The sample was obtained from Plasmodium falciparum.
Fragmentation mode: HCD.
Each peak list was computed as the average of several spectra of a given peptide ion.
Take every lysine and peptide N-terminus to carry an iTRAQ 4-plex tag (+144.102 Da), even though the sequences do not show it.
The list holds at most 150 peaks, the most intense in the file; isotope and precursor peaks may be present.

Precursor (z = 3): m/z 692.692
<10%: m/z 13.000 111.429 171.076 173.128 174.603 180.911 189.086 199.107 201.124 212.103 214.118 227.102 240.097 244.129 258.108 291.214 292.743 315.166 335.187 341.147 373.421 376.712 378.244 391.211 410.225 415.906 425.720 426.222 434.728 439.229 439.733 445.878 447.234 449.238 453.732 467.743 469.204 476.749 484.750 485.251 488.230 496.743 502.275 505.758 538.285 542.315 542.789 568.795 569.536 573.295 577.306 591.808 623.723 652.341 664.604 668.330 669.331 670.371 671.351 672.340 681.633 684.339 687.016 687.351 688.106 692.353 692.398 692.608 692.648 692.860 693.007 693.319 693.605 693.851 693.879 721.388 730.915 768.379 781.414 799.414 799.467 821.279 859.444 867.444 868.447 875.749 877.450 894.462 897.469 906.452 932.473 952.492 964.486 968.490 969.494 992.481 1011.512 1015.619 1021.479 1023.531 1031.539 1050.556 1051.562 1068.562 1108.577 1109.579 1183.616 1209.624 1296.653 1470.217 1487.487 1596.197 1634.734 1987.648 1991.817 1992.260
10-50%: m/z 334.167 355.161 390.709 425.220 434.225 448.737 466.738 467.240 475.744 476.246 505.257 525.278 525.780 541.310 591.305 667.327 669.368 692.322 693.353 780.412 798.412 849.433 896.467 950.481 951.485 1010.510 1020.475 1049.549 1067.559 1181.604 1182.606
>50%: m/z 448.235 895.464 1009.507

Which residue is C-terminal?
K, that is, lysine.

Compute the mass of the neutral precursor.
2075.054 Da; that is (m/z − 1.00728) times 3.

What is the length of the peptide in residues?
17 residues.

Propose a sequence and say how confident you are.
1. HGAGAEISTVNPEQYSK, probability 0.99

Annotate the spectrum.
ST-H2O internal = 171.08; IS-CO internal = 173.13; ST internal = 189.09; PE-CO internal = 199.11; IS internal = 201.12; NP internal = 212.10; VN internal = 214.12; PE internal = 227.10; EQ-H2O internal = 240.10; EQ internal = 258.11; y1 = 291.21; TVN internal = 315.17; b6^2+ = 334.17; y4^2+ = 335.19; NPE internal = 341.15; PEQ internal = 355.16; y2 = 378.24; b7^2+ = 390.71; b7^2+ 13C = 391.21; b3 = 410.23; b8-H2O^2+ = 425.22; b8-H2O^2+ 13C = 425.72; b8-H2O^2+ 13C2 = 426.22; b8^2+ = 434.23; b8^2+ 13C = 434.73; y6-H2O^2+ = 439.23; y6-H2O^2+ 13C = 439.73; y6^2+ = 448.24; y6^2+ 13C = 448.74; y6^2+ 13C2 = 449.24; NPEQ internal = 469.20; b9-H2O^2+ = 475.74; b9-H2O^2+ 13C = 476.25; b9-H2O^2+ 13C2 = 476.75; b9^2+ = 484.75; b9^2+ 13C = 485.25; y7-NH3^2+ = 496.74; y7^2+ = 505.26; y7^2+ 13C = 505.76; b10-H2O^2+ = 525.28; b10-H2O^2+ 13C = 525.78; b5 = 538.29; y3 = 541.31; y3 13C = 542.32; b11^2+ = 591.31; b11^2+ 13C = 591.81; y4-NH3 = 652.34; b6 = 667.33; b6 13C = 668.33; b6 13C2 = 669.33; y4 = 669.37; y4 13C = 670.37; parent-NH3^3+ = 687.02; b14^2+ = 768.38; b7 = 780.41; b7 13C = 781.41; y5 = 798.41; y5 13C = 799.41; b8-H2O = 849.43; b8 = 867.44; b8 13C = 868.45; y6-H2O = 877.45; y6 = 895.46; y6 13C = 896.47; y6 13C2 = 897.47; b9-H2O = 950.48; b9-H2O 13C = 951.49; b9-H2O 13C2 = 952.49; b9 = 968.49; b9 13C = 969.49; y7-NH3 = 992.48; y7 = 1009.51; y7 13C = 1010.51; y7 13C2 = 1011.51; b10-H2O = 1049.55; b10-H2O 13C = 1050.56; b10-H2O 13C2 = 1051.56; b10 = 1067.56; b10 13C = 1068.56; y8 = 1108.58; y8 13C = 1109.58; b11 = 1181.60; b11 13C = 1182.61; b11 13C2 = 1183.62; y9 = 1209.62; y10 = 1296.65

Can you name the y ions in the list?
y1, y2, y3, y4, y5, y6, y7, y8, y9 and y10.

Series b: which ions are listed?
b3, b5, b6, b7, b8, b9, b10, b11 and b14.

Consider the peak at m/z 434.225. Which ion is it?
mz=434.225; ion=b8^2+; description=the first 8 residues (HGAGAEIS), charge 2+